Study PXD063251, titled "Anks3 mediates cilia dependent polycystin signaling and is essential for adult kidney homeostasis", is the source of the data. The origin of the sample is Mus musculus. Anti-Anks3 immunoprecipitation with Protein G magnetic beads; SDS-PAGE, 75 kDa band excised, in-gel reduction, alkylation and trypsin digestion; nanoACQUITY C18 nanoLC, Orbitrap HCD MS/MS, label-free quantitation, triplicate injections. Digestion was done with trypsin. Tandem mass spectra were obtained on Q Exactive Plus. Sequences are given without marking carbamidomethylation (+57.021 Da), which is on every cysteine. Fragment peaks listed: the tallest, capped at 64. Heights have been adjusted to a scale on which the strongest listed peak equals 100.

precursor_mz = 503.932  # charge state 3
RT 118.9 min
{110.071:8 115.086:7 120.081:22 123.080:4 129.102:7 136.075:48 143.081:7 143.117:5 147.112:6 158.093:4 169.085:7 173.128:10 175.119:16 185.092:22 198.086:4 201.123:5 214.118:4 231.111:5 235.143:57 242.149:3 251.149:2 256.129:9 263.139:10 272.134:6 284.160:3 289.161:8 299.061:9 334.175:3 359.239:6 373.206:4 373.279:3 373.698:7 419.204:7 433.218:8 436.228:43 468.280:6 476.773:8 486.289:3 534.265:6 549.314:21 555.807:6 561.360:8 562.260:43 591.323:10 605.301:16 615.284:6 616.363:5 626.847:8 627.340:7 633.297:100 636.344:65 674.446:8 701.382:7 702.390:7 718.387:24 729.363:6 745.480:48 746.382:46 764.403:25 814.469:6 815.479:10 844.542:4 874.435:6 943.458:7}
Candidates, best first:
#1 RFEEALQSIFNR: secure, 99%
Share of listed intensity explained: 56%; Backbone bonds with an ion: 9 of 11; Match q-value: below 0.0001; From protein: Unconventional myosin-Id (Myo1d, Q5SYD0); Position in protein: 771-782; Taxon: Mus musculus; Precursor neutral mass: 1508.774 Da
Peaks accounted for:
633.297: b5
636.344: y5
746.382: b6
562.260: b4
436.228: y3
764.403: y6
718.387: a6
120.081: immonium F
549.314: y4
605.301: a5
175.119: y1
173.128: int(SI-CO)
433.218: b3
289.161: y2
373.698: b6^2
419.204: y3-NH3
943.458: b8-H2O
272.134: y2-NH3
615.284: b5-H2O
874.435: b7
534.265: a4
201.123: int(SI)
158.093: y1-NH3
242.149: int(LQ)
Probable co-eluting peptide: YVALTSLLK (2+), giving y1 147.112, b2 263.139, b3 334.175, y3 373.279, y5 561.360, y6 674.446, y7 745.480, y8 844.542